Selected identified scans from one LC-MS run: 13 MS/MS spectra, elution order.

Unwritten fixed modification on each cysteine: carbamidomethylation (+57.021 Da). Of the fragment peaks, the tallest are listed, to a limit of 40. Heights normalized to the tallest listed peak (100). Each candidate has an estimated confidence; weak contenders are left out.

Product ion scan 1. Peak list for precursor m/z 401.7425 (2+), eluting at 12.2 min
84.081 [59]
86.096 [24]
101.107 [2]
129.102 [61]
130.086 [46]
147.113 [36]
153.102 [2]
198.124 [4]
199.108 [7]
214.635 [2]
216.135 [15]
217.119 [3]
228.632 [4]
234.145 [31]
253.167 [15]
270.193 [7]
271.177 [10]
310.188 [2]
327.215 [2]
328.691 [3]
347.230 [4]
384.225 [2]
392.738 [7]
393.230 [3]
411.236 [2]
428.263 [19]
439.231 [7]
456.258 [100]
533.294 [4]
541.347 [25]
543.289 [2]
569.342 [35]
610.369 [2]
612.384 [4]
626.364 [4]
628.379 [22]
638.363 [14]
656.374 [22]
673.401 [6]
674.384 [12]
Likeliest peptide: LRGEISK (99%)
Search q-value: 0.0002
Stretches of unproven order: L1-R2
Matched peaks:
  84.081 immonium K-NH3
  86.096 immonium L/I
  101.107 immonium K
  129.102 y1-H2O
  130.086 y1-NH3
  147.113 y1
  216.135 y2-H2O
  217.119 y2-NH3
  228.632 b4^2
  234.145 y2
  253.167 b2-NH3
  270.193 b2
  310.188 b3-NH3
  327.215 b3
  328.691 b6^2
  347.230 y3
  392.738 parent-H2O^2
  393.230 parent-NH3^2
  428.263 a4
  439.231 b4-NH3
  456.258 b4
  533.294 y5
  541.347 a5
  569.342 b5
  628.379 a6
  638.363 b6-H2O
  656.374 b6

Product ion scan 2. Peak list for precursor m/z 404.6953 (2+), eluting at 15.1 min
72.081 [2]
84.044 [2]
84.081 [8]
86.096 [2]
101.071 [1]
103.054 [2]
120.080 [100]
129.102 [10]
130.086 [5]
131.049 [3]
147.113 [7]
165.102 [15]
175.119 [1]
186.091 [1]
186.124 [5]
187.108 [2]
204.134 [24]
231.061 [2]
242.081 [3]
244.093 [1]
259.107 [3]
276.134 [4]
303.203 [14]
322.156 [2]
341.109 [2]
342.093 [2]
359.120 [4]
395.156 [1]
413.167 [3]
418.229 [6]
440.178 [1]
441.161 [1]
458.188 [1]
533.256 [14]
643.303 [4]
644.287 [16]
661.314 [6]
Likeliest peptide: FQDDVGK (99%)
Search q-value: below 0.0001
Protein's organism: Pisum sativum
Stretches of unproven order: none
Matched peaks:
  72.081 immonium V
  84.044 immonium Q-NH3
  84.081 immonium K-NH3
  101.071 immonium Q
  120.080 immonium F
  129.102 y1-H2O
  130.086 y1-NH3
  147.113 y1
  186.124 y2-H2O
  187.108 y2-NH3
  204.134 y2
  231.061 int(DD)
  244.093 int(QD)
  259.107 b2-NH3
  276.134 b2
  303.203 y3
  322.156 y6-H2O^2
  359.120 int(QDD)
  418.229 y4
  458.188 int(QDDV)
  533.256 y5
  643.303 y6-H2O
  644.287 y6-NH3
  661.314 y6

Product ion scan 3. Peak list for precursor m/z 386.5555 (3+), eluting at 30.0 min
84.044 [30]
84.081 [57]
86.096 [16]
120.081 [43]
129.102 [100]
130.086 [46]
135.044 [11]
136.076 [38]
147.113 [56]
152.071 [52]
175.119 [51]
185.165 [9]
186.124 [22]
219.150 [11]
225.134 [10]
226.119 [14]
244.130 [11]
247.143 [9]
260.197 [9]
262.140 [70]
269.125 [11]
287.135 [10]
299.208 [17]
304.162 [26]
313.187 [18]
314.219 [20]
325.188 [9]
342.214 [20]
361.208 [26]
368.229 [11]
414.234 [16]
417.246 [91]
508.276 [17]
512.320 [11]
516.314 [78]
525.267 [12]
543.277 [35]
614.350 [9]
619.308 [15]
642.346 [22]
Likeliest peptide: KAVDEVVLER (99%)
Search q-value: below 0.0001
Protein's organism: Pisum sativum
Stretches of unproven order: K1-V3
Matched peaks:
  84.044 immonium E-H2O
  84.081 immonium K-NH3
  86.096 immonium L/I
  175.119 y1
  287.135 y2-NH3
  299.208 b3
  304.162 y2
  414.234 b4
  417.246 y3
  516.314 y4
  525.267 b5-H2O
  543.277 b5
  614.350 a6
  642.346 b6

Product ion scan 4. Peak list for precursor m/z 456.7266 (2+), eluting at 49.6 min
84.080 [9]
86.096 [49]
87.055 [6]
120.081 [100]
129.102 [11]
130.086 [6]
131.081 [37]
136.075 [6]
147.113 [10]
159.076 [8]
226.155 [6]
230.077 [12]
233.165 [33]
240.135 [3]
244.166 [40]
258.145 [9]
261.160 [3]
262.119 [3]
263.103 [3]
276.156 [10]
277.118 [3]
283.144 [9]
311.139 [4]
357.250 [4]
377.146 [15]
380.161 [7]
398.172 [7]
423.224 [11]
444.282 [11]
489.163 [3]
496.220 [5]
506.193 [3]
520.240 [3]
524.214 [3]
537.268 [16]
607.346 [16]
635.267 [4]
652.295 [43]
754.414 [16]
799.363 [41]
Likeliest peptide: LFDNFEK (99%)
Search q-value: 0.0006
Protein's organism: Pisum sativum
Stretches of unproven order: none
Matched peaks:
  84.080 immonium K-NH3
  86.096 immonium L/I
  87.055 immonium N
  120.081 immonium F
  129.102 y1-H2O
  130.086 y1-NH3
  147.113 y1
  230.077 int(DN)
  233.165 a2
  258.145 y2-H2O
  261.160 b2
  262.119 int(NF)
  263.103 int(FD)
  276.156 y2
  277.118 int(FE)
  377.146 int(FDN)
  423.224 y3
  520.240 y4-NH3
  524.214 int(FDNF)
  537.268 y4
  635.267 y5-NH3
  652.295 y5
  799.363 y6

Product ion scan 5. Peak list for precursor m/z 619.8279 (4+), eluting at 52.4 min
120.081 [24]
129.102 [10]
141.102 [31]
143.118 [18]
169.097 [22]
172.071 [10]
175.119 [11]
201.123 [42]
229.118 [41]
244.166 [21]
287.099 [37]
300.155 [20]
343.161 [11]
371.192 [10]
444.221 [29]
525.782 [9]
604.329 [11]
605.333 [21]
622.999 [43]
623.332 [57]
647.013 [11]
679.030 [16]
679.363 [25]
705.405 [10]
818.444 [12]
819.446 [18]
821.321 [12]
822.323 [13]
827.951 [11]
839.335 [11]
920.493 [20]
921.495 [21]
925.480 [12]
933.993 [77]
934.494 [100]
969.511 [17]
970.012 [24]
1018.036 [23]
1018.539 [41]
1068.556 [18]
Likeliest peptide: VEAAAPAPDINVKEEVEVKNEPK (90%)
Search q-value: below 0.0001
Stretches of unproven order: V1-E2, P8-D9, I10-E21, P22-K23
Matched peaks:
  129.102 y1-H2O
  201.123 a2
  229.118 b2
  244.166 y2
  300.155 b3
  343.161 int(DIN)
  371.192 b4
  622.999 y16^3
  623.332 y16^3 isotope
  679.030 y18^3
  679.363 y18^3 isotope
  819.446 y14-NH3^2
  827.951 y14^2
  925.480 y16-NH3^2
  933.993 y16^2
  934.494 y16^2 isotope
  969.511 y17^2
  970.012 y17^2 isotope
  1018.036 y18^2
  1018.539 y18^2 isotope

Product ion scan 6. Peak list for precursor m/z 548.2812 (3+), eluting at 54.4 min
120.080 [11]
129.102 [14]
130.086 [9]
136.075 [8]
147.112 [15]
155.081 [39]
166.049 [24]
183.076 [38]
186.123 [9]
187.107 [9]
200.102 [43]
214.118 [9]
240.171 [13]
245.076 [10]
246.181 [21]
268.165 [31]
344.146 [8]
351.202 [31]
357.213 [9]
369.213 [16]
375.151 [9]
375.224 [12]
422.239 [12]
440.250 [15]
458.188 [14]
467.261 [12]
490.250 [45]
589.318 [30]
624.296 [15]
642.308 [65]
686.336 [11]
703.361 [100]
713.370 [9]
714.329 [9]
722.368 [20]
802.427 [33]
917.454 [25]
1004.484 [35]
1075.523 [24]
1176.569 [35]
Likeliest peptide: AQPGITASDVNVDEVK (99%)
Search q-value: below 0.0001
Protein's organism: Pisum sativum
Stretches of unproven order: A1-Q2, P3-I5
Matched peaks:
  129.102 y1-H2O
  130.086 y1-NH3
  147.112 y1
  155.081 int(PG)
  183.076 b2-NH3
  186.123 int(VN-CO)
  200.102 b2
  214.118 int(VN)
  245.076 int(DE)
  246.181 y2
  268.165 int(PGI)
  344.146 int(VDE)
  357.213 y3-H2O
  369.213 int(PGIT)
  375.151 int(TASD)
  375.224 y3
  440.250 int(PGITA)
  458.188 int(NVDE)
  467.261 b5
  490.250 y4
  589.318 y5
  686.336 y6-NH3
  703.361 y6
  722.368 y14^2
  802.427 y7
  917.454 y8
  1004.484 y9
  1075.523 y10
  1176.569 y11

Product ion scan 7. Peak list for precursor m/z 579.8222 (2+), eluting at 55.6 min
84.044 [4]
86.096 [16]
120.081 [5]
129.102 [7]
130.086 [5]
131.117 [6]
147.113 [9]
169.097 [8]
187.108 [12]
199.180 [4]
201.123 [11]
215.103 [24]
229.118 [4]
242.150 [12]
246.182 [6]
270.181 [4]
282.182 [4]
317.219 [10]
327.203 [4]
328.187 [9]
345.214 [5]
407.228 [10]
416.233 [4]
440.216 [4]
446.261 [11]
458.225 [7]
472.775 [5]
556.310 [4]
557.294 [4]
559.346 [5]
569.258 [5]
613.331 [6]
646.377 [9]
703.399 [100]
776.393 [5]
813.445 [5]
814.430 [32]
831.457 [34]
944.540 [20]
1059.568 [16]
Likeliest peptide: VDLQGSIEAVK (99%)
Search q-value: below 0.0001
Protein's organism: Pisum sativum
Stretches of unproven order: none
Matched peaks:
  84.044 immonium E-H2O
  86.096 immonium L/I
  129.102 y1-H2O
  130.086 y1-NH3
  147.113 y1
  187.108 a2
  201.123 int(SI)
  215.103 b2
  229.118 int(DL)
  242.150 int(LQ)
  246.182 y2
  317.219 y3
  328.187 b3
  407.228 y8-H2O^2
  416.233 y8^2
  446.261 y4
  472.775 y9^2
  559.346 y5
  646.377 y6
  703.399 y7
  813.445 y8-H2O
  814.430 y8-NH3
  831.457 y8
  944.540 y9
  1059.568 y10

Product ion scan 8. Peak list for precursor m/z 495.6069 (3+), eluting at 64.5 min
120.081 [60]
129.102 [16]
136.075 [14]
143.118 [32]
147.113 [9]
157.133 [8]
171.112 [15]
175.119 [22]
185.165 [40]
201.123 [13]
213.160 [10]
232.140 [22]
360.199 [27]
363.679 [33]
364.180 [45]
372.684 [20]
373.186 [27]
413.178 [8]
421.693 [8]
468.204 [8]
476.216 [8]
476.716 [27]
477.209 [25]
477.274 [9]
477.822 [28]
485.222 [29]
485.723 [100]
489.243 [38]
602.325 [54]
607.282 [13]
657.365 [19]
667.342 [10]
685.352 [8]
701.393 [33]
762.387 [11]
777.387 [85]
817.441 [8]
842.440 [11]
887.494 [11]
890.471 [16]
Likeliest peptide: AVLGEGASVVLEGQR (99%)
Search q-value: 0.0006
Protein's organism: Pisum sativum
Stretches of unproven order: A1-V2, L3-A7, G13-Q14
Matched peaks:
  143.118 a2
  171.112 b2
  175.119 y1
  360.199 y3
  489.243 y4
  602.325 y5
  667.342 b8-H2O
  685.352 b8
  701.393 y6
  887.494 y8

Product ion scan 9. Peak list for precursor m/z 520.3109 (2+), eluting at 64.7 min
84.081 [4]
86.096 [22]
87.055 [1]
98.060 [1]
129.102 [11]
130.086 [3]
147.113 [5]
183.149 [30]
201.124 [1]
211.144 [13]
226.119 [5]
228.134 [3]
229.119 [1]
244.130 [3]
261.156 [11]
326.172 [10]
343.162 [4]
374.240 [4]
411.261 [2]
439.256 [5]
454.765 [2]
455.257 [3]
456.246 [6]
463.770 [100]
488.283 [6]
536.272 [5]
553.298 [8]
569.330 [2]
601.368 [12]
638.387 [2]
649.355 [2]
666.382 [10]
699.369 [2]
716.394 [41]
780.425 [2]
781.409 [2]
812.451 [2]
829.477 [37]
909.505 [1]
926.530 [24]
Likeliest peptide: IPLDLNINK (99%)
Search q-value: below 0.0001
Stretches of unproven order: none
Matched peaks:
  84.081 immonium K-NH3
  86.096 immonium L/I
  87.055 immonium N
  129.102 y1-H2O
  130.086 y1-NH3
  147.113 y1
  183.149 a2
  201.124 int(LD-CO)
  211.144 b2
  228.134 int(LN)
  229.119 int(LD)
  244.130 y2-NH3
  261.156 y2
  326.172 int(PLD)
  343.162 int(DLN)
  374.240 y3
  411.261 a4
  439.256 b4
  454.765 y8-H2O^2
  455.257 y8-NH3^2
  456.246 int(LDLN)
  463.770 y8^2
  488.283 y4
  553.298 int(PLDLN)
  601.368 y5
  638.387 a6
  649.355 b6-NH3
  666.382 b6
  699.369 y6-NH3
  716.394 y6
  812.451 y7-NH3
  829.477 y7
  909.505 y8-NH3
  926.530 y8

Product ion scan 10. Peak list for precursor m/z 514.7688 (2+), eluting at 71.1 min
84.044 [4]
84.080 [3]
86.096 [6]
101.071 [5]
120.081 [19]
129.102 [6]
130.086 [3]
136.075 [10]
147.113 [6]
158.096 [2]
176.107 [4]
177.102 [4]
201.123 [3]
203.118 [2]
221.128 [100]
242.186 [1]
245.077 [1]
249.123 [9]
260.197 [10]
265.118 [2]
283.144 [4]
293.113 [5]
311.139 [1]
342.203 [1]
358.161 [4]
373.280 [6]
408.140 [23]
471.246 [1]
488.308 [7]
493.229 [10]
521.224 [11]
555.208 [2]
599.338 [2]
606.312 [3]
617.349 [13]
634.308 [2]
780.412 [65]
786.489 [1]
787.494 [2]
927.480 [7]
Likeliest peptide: TFYEDILK (99%)
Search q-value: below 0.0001
Protein's organism: Pisum sativum
Stretches of unproven order: none
Matched peaks:
  84.044 immonium E-H2O
  84.080 immonium K-NH3
  86.096 immonium L/I
  120.081 immonium F
  129.102 y1-H2O
  130.086 y1-NH3
  136.075 immonium Y
  147.113 y1
  221.128 a2
  242.186 y2-H2O
  245.077 int(ED)
  249.123 b2
  260.197 y2
  265.118 int(YE-CO)
  283.144 int(FY-CO)
  293.113 int(YE)
  311.139 int(FY)
  342.203 int(DIL)
  358.161 int(EDI)
  373.280 y3
  408.140 int(YED)
  471.246 int(EDIL)
  488.308 y4
  521.224 int(YEDI)
  555.208 int(FYED)
  599.338 y5-H2O
  617.349 y5
  780.412 y6
  927.480 y7

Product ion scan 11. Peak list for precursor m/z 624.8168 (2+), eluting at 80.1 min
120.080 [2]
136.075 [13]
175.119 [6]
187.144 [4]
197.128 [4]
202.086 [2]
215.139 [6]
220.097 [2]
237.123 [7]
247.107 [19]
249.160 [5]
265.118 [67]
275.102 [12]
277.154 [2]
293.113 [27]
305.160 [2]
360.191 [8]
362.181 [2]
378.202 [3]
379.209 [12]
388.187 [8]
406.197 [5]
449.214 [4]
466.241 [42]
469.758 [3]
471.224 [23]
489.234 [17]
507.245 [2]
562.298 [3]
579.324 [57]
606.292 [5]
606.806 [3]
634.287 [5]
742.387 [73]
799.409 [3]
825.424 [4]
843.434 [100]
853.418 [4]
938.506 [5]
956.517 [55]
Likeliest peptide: EYLTYLSGFR (99%)
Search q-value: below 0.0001
Protein's organism: Pisum sativum
Stretches of unproven order: E1-Y2, G8-F9
Matched peaks:
  120.080 immonium F
  136.075 immonium Y
  175.119 y1
  187.144 int(LT-CO)
  197.128 int(LT-H2O)
  215.139 int(LT)
  249.160 int(YL-CO)
  265.118 a2
  275.102 b2-H2O
  277.154 int(YL)
  293.113 b2
  305.160 y2-NH3
  362.181 y3-NH3
  378.202 a3
  379.209 y3
  388.187 b3-H2O
  406.197 b3
  449.214 y4-NH3
  466.241 y4
  469.758 y8-H2O^2
  489.234 b4-H2O
  507.245 b4
  562.298 y5-NH3
  579.324 y5
  742.387 y6
  825.424 y7-H2O
  843.434 y7
  938.506 y8-H2O
  956.517 y8

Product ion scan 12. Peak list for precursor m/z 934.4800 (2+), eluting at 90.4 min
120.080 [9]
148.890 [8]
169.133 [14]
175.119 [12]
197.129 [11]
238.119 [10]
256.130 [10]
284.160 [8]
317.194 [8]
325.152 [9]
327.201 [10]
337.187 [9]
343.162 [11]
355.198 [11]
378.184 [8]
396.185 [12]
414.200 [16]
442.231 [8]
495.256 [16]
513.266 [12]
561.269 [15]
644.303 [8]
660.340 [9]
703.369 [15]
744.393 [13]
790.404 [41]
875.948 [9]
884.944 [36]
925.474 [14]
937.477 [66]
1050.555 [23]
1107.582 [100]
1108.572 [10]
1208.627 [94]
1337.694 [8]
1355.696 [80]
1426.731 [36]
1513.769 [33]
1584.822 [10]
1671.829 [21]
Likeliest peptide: VPSASAFTGLFSGTEVAAR (99%)
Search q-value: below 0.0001
Stretches of unproven order: G13-V16
Matched peaks:
  120.080 immonium F
  169.133 a2
  175.119 y1
  197.129 b2
  238.119 int(PSA-H2O)
  256.130 int(PSA)
  284.160 b3
  317.194 y3
  327.201 a4
  337.187 b4-H2O
  343.162 int(PSAS)
  355.198 b4
  414.200 int(PSASA)
  442.231 b5
  495.256 b6-H2O
  513.266 b6
  561.269 int(PSASAF)
  660.340 b7
  703.369 y7
  790.404 y8
  875.948 y18-H2O^2
  884.944 y18^2
  925.474 parent-H2O^2
  937.477 y9
  1050.555 y10
  1107.582 y11
  1208.627 y12
  1337.694 y13-H2O
  1355.696 y13
  1426.731 y14
  1513.769 y15
  1584.822 y16
  1671.829 y17

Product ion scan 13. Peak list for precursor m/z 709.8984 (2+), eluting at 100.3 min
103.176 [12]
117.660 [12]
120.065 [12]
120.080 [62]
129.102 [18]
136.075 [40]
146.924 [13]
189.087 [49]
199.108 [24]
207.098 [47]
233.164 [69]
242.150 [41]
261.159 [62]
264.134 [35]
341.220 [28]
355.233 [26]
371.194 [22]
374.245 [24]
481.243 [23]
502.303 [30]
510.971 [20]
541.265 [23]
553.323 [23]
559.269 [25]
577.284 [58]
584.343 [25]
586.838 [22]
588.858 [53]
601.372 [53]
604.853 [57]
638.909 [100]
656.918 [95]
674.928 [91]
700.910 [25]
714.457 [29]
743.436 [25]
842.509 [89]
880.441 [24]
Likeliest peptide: FLLQVLGAPTTAST (99%)
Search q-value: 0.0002
Protein's organism: Pisum sativum
Stretches of unproven order: F1-L2, G7-A8, P9-A12
Matched peaks:
  120.065 y1
  120.080 immonium F
  189.087 y2-H2O
  199.108 int(PT)
  207.098 y2
  233.164 a2
  242.150 int(LQ)
  261.159 b2
  341.220 int(LQV)
  355.233 int(LLQ)
  371.194 int(APTT)
  374.245 b3
  502.303 b4
  559.269 y6-H2O
  577.284 y6
  584.343 b5-NH3
  601.372 b5
  714.457 b6
  842.509 b8

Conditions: The sample analysed here came from Lathyrus oleraceus. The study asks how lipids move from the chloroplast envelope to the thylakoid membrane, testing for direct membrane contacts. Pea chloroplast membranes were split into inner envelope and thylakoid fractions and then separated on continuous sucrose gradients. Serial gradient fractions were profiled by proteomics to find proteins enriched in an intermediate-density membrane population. Enzymatic digestion was performed using trypsin. Analysis was carried out on Orbitrap Eclipse.